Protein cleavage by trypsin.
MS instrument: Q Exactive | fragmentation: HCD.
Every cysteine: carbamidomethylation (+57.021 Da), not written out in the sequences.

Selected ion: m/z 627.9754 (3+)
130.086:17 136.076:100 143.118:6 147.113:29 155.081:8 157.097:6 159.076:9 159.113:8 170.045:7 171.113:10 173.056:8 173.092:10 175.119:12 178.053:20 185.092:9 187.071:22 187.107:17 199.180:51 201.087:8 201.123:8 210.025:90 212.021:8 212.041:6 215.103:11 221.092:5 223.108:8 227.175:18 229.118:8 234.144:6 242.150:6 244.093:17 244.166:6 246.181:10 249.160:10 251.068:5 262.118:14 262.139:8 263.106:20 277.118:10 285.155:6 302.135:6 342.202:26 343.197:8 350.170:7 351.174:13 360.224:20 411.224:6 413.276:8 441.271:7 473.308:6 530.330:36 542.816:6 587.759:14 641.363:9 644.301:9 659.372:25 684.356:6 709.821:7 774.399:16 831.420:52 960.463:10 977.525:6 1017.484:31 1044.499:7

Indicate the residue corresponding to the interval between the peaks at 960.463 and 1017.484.
gap=57.021; residue=glycine (G); residue mass=57.021

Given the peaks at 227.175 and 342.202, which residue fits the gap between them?
Measured gap 115.027 versus residue mass 115.027: a match to aspartate (D).

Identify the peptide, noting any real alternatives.
LIDVSSSYGEGDEGLNVK 99%

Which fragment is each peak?
147.113 is y1 | 246.181 is y2 | 360.224 is y3 | 473.308 is y4 | 530.330 is y5 | 659.372 is y6 | 774.399 is y7 | 831.420 is y8 | 960.463 is y9 | 1017.484 is y10 | 227.175 is b2 | 342.202 is b3 | 441.271 is b4 | 130.086 is y1-NH3 | 343.197 is y3-NH3 | 641.363 is y6-H2O | 684.356 is b7-H2O | 199.180 is a2 | 413.276 is a4 | 143.118 is internal-GL-CO | 159.076 is internal-GE-CO | 159.113 is internal-VS-CO | 171.113 is internal-GL | 173.056 is internal-GD | 187.071 is internal-GE | 187.107 is internal-VS | 201.123 is internal-ID-CO | 215.103 is internal-DV | 221.092 is internal-YG | 229.118 is internal-ID | 244.093 is internal-GEG | 285.155 is internal-GLN | 302.135 is internal-DVS | 136.076 is imm. Y